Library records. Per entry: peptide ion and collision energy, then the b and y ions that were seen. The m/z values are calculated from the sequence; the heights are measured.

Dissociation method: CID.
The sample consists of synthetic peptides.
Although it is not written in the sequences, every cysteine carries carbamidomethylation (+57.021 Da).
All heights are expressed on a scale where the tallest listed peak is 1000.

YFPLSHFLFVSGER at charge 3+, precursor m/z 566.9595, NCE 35
175.119 (5) y1 / 181.095 (1) y3²⁺ /
224.611 (2) y4²⁺ / 274.145 (4) y5²⁺ /
304.162 (4) y2 / 311.139 (117) b2 /
347.680 (11) y6²⁺ / 361.183 (24) y3 /
373.187 (3) b6²⁺ / 404.222 (8) y7²⁺ /
408.192 (12) b3 / 446.721 (7) b7²⁺ /
448.215 (54) y4 / 477.756 (6) y8²⁺ /
503.263 (35) b8²⁺ / 521.276 (18) b4 /
546.285 (18) y9²⁺ / 547.283 (31) y5 /
589.801 (8) y10²⁺ / 608.308 (2) b5 /
626.332 (71) b10²⁺ / 646.343 (12) y11²⁺ /
669.848 (15) b11²⁺ / 694.870 (1000) y12²⁺ /
698.358 (5) b12²⁺ / 745.367 (7) b6 /
768.404 (8) y13²⁺ / 807.436 (8) y7 /
892.435 (6) b7 / 954.504 (2) y8 /
1005.519 (11) b8 / 1091.563 (1) y9 /
1152.588 (5) b9 / 1178.595 (1) y10

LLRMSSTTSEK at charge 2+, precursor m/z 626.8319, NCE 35
227.175 (37) b2 / 276.155 (85) y2 /
283.145 (4) y5²⁺ / 301.178 (3) b5²⁺ /
326.661 (16) y6²⁺ / 363.187 (209) y3 /
370.177 (8) y7²⁺ / 383.277 (108) b3 /
435.697 (23) y8²⁺ / 464.235 (120) y4 /
513.748 (63) y9²⁺ / 514.317 (53) b4 /
565.283 (61) y5 / 570.290 (89) y10²⁺ /
601.349 (101) b5 / 652.315 (79) y6 /
688.381 (92) b6 / 739.347 (88) y7 /
789.429 (182) b7 / 870.387 (245) y8 /
890.476 (331) b8 / 977.508 (400) b9 /
1026.488 (53) y9 / 1106.551 (1000) b10 /
1139.573 (9) y10

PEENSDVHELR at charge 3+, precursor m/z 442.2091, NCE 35
175.119 (15) y1 / 209.126 (47) y3²⁺ /
227.103 (58) b2 / 277.656 (280) y4²⁺ /
288.203 (105) y2 / 327.190 (1000) y5²⁺ /
356.145 (43) b3 / 417.246 (221) y3 /
428.220 (50) y7²⁺ / 454.691 (46) b8²⁺ /
470.188 (24) b4 / 485.241 (54) y8²⁺ /
519.212 (69) b9²⁺ / 549.762 (229) y9²⁺ /
554.305 (136) y4 / 557.220 (18) b5 /
575.754 (7) b10²⁺ / 614.284 (195) y10²⁺ /
653.373 (18) y5 / 672.247 (362) b6 /
768.400 (6) y6 / 771.316 (26) b7 /
855.432 (7) y7 / 969.475 (2) y8

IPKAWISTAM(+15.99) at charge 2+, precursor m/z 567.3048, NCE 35
166.053 (114) y1 / 211.144 (26) b2 /
237.090 (196) y2 / 338.138 (99) y3 /
339.239 (84) b3 / 355.223 (19) b6²⁺ /
410.276 (98) b4 / 425.170 (463) y4 /
449.263 (4) b8²⁺ / 462.236 (12) y8²⁺ /
484.782 (34) b9²⁺ / 510.763 (1000) y9²⁺ /
538.254 (286) y5 / 596.355 (320) b5 /
709.440 (1000) b6 / 724.333 (97) y6 /
795.371 (93) y7 / 796.472 (232) b7 /
897.519 (176) b8 / 923.466 (115) y8 /
968.556 (547) b9 / 1020.518 (99) y9